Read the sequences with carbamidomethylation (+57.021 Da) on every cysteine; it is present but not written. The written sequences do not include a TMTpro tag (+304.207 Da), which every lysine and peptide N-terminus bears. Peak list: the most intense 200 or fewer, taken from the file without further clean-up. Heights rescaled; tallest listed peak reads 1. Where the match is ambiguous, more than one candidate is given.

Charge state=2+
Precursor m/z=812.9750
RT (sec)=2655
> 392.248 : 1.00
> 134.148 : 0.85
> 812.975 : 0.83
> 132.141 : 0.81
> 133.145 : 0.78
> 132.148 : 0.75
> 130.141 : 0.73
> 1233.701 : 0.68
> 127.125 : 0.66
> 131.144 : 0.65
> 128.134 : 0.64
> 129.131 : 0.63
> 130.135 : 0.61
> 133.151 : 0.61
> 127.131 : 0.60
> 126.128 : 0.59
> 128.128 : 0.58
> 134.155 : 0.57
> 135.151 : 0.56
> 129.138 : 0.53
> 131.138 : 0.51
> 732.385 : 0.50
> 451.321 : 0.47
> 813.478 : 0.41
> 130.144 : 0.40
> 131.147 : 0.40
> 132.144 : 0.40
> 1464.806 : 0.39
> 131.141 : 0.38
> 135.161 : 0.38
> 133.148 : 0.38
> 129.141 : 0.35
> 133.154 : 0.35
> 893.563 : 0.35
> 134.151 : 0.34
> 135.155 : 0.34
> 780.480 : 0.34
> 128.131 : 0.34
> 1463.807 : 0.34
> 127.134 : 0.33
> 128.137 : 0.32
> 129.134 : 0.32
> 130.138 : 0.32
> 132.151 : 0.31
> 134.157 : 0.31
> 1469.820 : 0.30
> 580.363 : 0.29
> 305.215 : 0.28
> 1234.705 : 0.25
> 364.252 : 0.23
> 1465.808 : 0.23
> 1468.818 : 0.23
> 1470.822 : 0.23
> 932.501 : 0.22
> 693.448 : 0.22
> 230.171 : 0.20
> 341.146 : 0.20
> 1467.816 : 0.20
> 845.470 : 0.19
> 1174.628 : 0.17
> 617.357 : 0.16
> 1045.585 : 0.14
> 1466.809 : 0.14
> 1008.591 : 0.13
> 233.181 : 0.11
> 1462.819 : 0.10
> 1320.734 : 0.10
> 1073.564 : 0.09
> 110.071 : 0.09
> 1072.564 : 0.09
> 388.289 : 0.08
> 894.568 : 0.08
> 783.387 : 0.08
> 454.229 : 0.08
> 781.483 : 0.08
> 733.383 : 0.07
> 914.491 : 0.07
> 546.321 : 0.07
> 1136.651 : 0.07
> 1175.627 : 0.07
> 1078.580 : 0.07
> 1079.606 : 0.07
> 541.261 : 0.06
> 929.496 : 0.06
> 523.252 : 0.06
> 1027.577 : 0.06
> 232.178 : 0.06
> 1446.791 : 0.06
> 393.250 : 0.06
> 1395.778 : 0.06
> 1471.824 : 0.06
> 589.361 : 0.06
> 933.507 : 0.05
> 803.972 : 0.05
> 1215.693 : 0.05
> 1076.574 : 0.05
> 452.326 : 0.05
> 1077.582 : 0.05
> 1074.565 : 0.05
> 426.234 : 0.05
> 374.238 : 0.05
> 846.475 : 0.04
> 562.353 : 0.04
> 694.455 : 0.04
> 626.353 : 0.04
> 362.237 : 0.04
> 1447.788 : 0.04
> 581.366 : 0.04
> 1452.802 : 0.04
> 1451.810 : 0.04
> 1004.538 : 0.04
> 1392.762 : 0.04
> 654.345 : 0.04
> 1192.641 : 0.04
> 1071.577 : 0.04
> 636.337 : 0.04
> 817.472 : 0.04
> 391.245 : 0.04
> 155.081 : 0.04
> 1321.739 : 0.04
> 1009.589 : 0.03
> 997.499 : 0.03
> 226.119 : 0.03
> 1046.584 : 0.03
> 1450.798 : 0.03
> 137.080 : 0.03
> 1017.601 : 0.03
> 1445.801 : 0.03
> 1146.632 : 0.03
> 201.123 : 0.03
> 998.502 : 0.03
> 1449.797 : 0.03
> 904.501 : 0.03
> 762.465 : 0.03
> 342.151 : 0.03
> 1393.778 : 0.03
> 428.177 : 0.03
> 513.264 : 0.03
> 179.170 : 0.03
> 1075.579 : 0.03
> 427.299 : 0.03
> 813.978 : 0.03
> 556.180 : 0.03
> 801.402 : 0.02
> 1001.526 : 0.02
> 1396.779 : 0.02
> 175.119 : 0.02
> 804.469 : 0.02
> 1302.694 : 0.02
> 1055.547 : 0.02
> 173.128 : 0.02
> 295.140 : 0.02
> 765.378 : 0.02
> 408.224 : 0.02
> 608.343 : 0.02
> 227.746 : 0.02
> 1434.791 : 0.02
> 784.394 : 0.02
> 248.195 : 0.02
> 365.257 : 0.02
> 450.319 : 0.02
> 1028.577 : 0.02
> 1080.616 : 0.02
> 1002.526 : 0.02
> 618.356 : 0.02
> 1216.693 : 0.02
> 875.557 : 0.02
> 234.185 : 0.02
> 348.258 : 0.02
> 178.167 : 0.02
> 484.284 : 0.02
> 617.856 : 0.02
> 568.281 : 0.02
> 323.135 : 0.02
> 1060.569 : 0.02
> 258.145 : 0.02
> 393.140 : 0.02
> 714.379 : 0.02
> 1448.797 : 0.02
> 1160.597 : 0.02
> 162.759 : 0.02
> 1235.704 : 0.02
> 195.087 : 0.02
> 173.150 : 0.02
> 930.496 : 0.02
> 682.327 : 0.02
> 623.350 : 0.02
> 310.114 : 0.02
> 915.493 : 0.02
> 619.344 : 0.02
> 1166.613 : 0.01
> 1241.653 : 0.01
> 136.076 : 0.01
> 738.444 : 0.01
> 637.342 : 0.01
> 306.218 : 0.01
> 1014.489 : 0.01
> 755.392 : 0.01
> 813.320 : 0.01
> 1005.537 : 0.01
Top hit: SPGADLSLEK
Certainty: 99%
Chemical formula: C59[13C]14H123N13[15N]4O23 | Matched intensity: 83% | Backbone bonds with an ion: 9 of 9 | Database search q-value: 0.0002 | Protein match: Peroxisomal acyl-coenzyme A oxidase 3 (ACOX3, O15254) | Taxon: Homo sapiens
Identified fragments: y1 at 451.321, y2 at 580.363, y3 at 693.448, y4 at 780.480, y5 at 893.563, y6 at 1008.591, y8 at 1136.651, y9 at 1233.701, b1 at 392.248, b3 at 546.321, b4 at 617.357, b5 at 732.385, b6 at 845.470, b7 at 932.501, b8 at 1045.585, b9 at 1174.628, y2-18 at 562.353, y4-18 at 762.465, y5-18 at 875.557, y9-18 at 1215.693, b5-18 at 714.379, b7-18 at 914.491, b8-18 at 1027.577, a1 at 364.252, a4 at 589.361, a6 at 817.472, a7 at 904.501, a9 at 1146.632, p-18(2+) at 803.972, p(2+) at 812.975, internal-PG at 155.081, internal-LS-28 at 173.128, internal-LS at 201.123, internal-PGA at 226.119, internal-PGAD at 341.146, internal-PGADL at 454.229, internal-PGADLS at 541.261, tag ion at 305.215, reporter at 126.128, reporter at 127.125, reporter at 127.131, reporter at 127.134, reporter at 128.128, reporter at 128.131, reporter at 128.134, reporter at 128.137, reporter at 129.131, reporter at 129.134, reporter at 129.138, reporter at 129.141, reporter at 130.135, reporter at 130.138, reporter at 130.141, reporter at 130.144, reporter at 131.138, reporter at 131.141, reporter at 131.144, reporter at 131.147, reporter at 132.141, reporter at 132.144, reporter at 132.148, reporter at 132.151, reporter at 133.145, reporter at 133.148, reporter at 133.151, reporter at 133.154, reporter at 134.148, reporter at 134.151, reporter at 134.155, reporter at 134.157, reporter at 135.151, reporter at 135.155, reporter at 135.161, tag ion iso1 at 306.218, internal-PGAD iso1 at 342.151, a1 iso1 at 365.257, b1 iso1 at 393.250, y1 iso1 at 452.326, y2 iso1 at 581.366, b4 iso1 at 618.356, y3 iso1 at 694.455, b5 iso1 at 733.383, y4 iso1 at 781.483, p-18(2+) iso1 at 804.469, p(2+) iso1 at 813.478, p(2+) iso2 at 813.978, b6 iso1 at 846.475, y5 iso1 at 894.568, b7-18 iso1 at 915.493, b7 iso1 at 933.507, y6 iso1 at 1009.589, b8-18 iso1 at 1028.577, b8 iso1 at 1046.584, b9 iso1 at 1175.627, y9-18 iso1 at 1216.693, y9 iso1 at 1234.705, y9 iso2 at 1235.704

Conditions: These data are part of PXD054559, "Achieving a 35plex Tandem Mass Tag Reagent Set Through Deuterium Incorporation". Origin (species): Homo sapiens. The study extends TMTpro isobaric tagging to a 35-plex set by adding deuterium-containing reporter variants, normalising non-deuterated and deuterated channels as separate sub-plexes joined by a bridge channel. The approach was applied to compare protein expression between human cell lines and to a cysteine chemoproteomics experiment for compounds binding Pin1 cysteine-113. The sample: material: cells. The protein sample was treated with trypsin for digestion. Dissociation method: HCD.